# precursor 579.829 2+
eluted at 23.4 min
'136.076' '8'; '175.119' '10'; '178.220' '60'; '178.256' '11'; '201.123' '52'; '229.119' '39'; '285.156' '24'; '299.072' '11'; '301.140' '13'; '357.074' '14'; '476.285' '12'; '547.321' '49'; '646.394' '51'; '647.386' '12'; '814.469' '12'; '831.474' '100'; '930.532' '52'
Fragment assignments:
- 831.474: y8+
- 201.123: a2+
- 930.532: y9+
- 646.394: y6+
- 547.321: y5+
- 229.119: b2+
- 285.156: internal-VGQ
- 476.285: y4+
- 175.119: y1+
Putative IDs:
- EVVGQVASTIR (0.99)
PTMs: none
Theoretical neutral mass: 1157.6404 Da
Matched intensity: 73%
Cleavages seen: 6 of 10
Precursor neutral mass: 1157.643 Da
Order not shown by the fragments: E1-V2, G4-Q5, S8-I10

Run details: The sample was prepared from Pyropia haitanensis. Experimental condition: material: thalli; treatment: hydrated (control). enzyme=trypsin. Precursors were fragmented using HCD; instrument: Orbitrap Fusion Lumos.